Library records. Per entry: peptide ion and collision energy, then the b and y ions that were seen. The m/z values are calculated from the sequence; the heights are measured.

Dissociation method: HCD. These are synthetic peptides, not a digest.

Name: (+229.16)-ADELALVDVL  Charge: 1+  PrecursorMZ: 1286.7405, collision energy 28
301.2073 5 b1
416.2343 20 b2
545.2769 18 b3
658.3609 32 b4
729.3980 61 b5
842.4821 92 b6
941.5505 96 b7
1056.5775 100 b8
1155.6459 74 b9

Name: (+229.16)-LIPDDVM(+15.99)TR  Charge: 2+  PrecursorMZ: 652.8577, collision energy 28
175.1190 17 y1
276.1666 5 y2
343.2543 63 b1
456.3383 100 b2
522.2704 68 y4
637.2974 41 y5
668.4180 53 b4
783.4450 78 b5
849.3771 54 y7
882.5134 14 b6
962.4612 16 y8
1029.5488 5 b7
1130.5964 4 b8

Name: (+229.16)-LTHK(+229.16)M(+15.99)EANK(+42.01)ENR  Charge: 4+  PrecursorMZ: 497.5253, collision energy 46
175.1190 36 y1
289.1619 40 y2
291.1841 63 b3++
313.5444 56 b4+++
343.2543 47 b1
362.5562 23 b5+++
405.5704 9 b6+++
418.2045 30 y3
444.3019 100 b2
469.8130 41 b4++
543.3307 2 b5++
581.3608 10 b3
588.3100 23 y4
702.3529 27 y5
773.3900 17 y6
902.4326 6 y7